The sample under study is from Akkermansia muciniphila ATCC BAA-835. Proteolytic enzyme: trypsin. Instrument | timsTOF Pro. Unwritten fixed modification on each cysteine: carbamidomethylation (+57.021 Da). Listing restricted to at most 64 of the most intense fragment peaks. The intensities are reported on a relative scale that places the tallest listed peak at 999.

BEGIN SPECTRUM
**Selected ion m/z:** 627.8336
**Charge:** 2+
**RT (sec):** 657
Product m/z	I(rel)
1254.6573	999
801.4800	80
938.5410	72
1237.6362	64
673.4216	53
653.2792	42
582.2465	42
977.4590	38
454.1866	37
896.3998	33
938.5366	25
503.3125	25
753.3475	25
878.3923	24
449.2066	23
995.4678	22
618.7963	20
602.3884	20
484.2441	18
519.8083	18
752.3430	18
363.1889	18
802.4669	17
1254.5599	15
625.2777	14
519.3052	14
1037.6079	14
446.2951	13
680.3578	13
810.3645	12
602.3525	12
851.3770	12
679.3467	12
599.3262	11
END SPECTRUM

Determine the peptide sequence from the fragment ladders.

Charge 2+ and m/z 627.8336 put the neutral mass of the precursor at 1253.653 Da.

Reading from the C-terminal end, the y series starts at water plus a proton (19.018):
y(n) 446.2951: +427.2773 = an open gap
y(n) 503.3125: +57.0174 = G
y(n) 602.3884: +99.0759 = V
y(n) 673.4216: +71.0332 = A
y(n) 801.4800: +128.0584 = Q
y(n) 938.5410: +137.0610 = H
y(n) 1037.6079: +99.0669 = V
Subtract the last y ion from the whole peptide (MH+): 217.05 = a gap that may be C(+57.02) + G (this step gives no order)

Starting from a proton (1.007), the b series reads from the N-terminus:
b(n) 454.1866: +453.1793 = an open gap
b(n) 582.2465: +128.0599 = Q
b(n) 653.2792: +71.0327 = A
b(n) 752.3430: +99.0638 = V
b(n) 896.3998: +144.0568 = a gap that may be G + S (this step gives no order)
b(n) 995.4678: +99.0680 = V
Delta mass, final b ion to full peptide (MH+ minus water): 241.18 = a gap that may be K + L/I (this step gives no order)

Given the precursor mass, the b ion at 896.3998 and the y ion at 446.2951 break bonds that are 87.03 apart: S

So far the sequence reads {217.05}VHQAVGSV{241.18}, with masses in place of the unread parts.

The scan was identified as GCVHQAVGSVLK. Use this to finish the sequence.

GC(+57.02) accounts for the 217.05 gap (calc. 217.052).
LK accounts for the 241.18 gap (calc. 241.179).
Calculated mass 1253.655 Da; observed 1253.653 Da.

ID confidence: 99%
Interpreted peaks: y4 at 446.2951, y5 at 503.3125, y6 at 602.3884, y7 at 673.4216, y8 at 801.4800, y9 at 938.5410, y10 at 1037.6079, y10++ at 519.3052, y11++ at 599.3262, b4 at 454.1866, b5 at 582.2465, b6 at 653.2792, b7 at 752.3430, b9 at 896.3998, b10 at 995.4678, b9-H2O at 878.3923, b10-H2O at 977.4590, precursor at 1254.6573